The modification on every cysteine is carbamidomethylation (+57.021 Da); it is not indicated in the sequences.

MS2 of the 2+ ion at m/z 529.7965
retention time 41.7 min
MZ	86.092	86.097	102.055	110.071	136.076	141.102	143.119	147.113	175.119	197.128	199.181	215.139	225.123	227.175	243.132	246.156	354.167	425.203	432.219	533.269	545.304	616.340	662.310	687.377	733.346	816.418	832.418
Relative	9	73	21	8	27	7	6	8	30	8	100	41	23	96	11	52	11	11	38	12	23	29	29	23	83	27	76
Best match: LLVAETADAR [99%]
Elemental formula: C45H79N13O16 | Precursor mass error: +1.6 ppm | Explained intensity: 69% | Cleavages seen: 7 of 9 | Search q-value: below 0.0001 | Residues whose order the peaks leave open: A7-D8
Peak annotations:
* 86.097 = imm(L/I)
* 102.055 = imm(E)
* 175.119 = y1
* 199.181 = a2
* 227.175 = b2
* 246.156 = y2
* 432.219 = y4
* 533.269 = y5
* 662.310 = y6
* 733.346 = y7
* 832.418 = y8

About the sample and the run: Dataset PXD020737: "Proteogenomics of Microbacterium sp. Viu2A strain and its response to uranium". Sample species: Microbacterium sp. The sample: strain: Viu2A. The digesting enzyme was trypsin. Acquisition was done on Q Exactive HF.